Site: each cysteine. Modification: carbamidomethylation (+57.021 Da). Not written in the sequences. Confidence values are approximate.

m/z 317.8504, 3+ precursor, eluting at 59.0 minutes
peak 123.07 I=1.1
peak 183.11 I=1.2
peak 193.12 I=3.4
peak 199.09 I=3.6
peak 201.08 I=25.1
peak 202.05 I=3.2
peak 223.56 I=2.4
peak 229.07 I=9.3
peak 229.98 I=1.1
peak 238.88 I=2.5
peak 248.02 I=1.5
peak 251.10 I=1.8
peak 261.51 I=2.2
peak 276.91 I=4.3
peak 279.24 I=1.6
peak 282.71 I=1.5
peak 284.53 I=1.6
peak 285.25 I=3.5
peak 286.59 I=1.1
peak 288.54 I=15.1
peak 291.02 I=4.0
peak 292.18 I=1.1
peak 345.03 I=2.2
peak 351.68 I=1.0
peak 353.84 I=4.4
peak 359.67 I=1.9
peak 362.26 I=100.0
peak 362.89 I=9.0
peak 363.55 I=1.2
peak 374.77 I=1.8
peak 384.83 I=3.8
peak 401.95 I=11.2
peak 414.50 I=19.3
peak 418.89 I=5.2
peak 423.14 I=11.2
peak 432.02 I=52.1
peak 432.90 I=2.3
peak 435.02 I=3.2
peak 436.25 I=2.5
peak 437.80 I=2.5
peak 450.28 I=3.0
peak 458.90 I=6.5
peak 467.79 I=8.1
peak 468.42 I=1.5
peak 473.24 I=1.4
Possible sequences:
* DLLHRINA - very high, 99%
PTMs: none; Calculated monoisotopic mass: 950.5298 Da; Precursor mass error: -0.4 ppm; Explained intensity: 63%; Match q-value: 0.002; From protein: 26S proteasome regulatory subunit rpn501 (rpn501, P0CU17); Residues: 273-280; Species: Schizosaccharomyces pombe; Precursor neutral mass: 950.529 Da; Stretches of unproven order: L3-N7
What each peak is: 362.26 y6 2+, 432.02 b7 2+, 201.08 a2, 288.54 b7 3+, 423.14 b7-H2O 2+ or b7-NH3 2+, 229.07 b2, 418.89 y7 2+

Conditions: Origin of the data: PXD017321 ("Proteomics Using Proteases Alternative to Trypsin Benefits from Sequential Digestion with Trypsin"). Organism: Schizosaccharomyces pombe OY26. Instrument: LTQ Orbitrap Elite, CID. Fragment tolerance: 0.5 m/z.